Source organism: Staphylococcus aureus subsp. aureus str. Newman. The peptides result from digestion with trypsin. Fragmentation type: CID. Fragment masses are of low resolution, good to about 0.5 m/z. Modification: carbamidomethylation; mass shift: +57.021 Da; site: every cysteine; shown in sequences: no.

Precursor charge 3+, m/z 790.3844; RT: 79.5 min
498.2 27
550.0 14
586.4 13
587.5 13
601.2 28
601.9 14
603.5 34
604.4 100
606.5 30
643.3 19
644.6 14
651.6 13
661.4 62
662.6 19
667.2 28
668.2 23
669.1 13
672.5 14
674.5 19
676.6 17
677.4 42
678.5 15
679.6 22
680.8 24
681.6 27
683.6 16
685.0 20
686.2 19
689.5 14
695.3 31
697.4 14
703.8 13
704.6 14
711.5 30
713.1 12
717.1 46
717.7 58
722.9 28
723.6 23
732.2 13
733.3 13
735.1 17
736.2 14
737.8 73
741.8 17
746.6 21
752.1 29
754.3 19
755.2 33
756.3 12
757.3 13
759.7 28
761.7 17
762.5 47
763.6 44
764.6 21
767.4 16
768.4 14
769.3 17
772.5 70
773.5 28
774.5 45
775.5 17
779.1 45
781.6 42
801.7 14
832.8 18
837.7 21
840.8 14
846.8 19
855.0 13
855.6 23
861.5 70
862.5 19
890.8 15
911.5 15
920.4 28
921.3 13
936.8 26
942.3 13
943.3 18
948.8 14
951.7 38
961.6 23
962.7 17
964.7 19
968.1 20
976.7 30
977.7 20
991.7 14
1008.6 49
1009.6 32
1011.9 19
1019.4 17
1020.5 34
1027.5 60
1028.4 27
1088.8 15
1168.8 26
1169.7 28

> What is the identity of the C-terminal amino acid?
Arginine, written R.

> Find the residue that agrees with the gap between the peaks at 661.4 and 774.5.
The residue matching the gap of 113.1 is leucine or isoleucine (L/I), residue mass 113.1.

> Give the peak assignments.
y7 861.5
y5 661.4
y8 1008.6
y6 774.5
y15++ 951.7
b12++ 755.2
y8 isotope 1009.6
b6 695.3
b11++ 681.6
y5 isotope 662.6
y7 isotope 862.5
y6 isotope 775.5
b14++ 855.0

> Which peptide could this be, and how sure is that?
SDQHNLK[Label:13C(6)15N(2)]EQLCFSLYNAQR[Label:13C(6)15N(4)], near certain